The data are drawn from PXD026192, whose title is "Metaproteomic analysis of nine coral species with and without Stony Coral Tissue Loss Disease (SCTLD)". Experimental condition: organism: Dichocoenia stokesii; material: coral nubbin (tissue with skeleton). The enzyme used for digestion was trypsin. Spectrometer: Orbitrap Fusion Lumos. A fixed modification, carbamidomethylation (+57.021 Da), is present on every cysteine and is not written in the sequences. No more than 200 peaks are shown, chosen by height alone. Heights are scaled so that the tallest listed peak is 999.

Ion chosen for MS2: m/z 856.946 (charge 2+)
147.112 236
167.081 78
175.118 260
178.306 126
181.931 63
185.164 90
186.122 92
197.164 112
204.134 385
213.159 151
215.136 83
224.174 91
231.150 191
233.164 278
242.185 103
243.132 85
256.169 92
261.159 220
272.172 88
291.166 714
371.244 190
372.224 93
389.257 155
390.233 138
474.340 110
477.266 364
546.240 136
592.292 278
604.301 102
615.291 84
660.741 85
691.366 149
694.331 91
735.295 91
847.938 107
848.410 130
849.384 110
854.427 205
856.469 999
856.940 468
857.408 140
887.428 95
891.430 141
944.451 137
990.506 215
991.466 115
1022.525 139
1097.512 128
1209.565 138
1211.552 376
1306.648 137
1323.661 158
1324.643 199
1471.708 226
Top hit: KLFINNEYVDSVSGK, confident
Intensity explained: 56%
Bond coverage: 12 of 14
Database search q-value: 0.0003
Observed mass: 1711.877 Da
Stretches of unproven order: K1-L2, N6-E7
Peak labels: y3 = 291.166; p^2 = 856.940; y2 = 204.134; y11 = 1211.552; y5 = 477.266; y6 = 592.292; int. LF-CO = 233.164; y1 = 147.112; y13 = 1471.708; int. LF = 261.159; y8 = 854.427; y12 = 1324.643; b3-H2O = 371.244; b11 = 1323.661; b3 = 389.257; y7 = 691.366; b8 = 1022.525; y4 = 390.233; b11-NH3 = 1306.648; y10 = 1097.512; p-H2O^2 = 847.938; b2 = 242.185; b3-NH3 = 372.224; y2-H2O = 186.122; b2-H2O = 224.174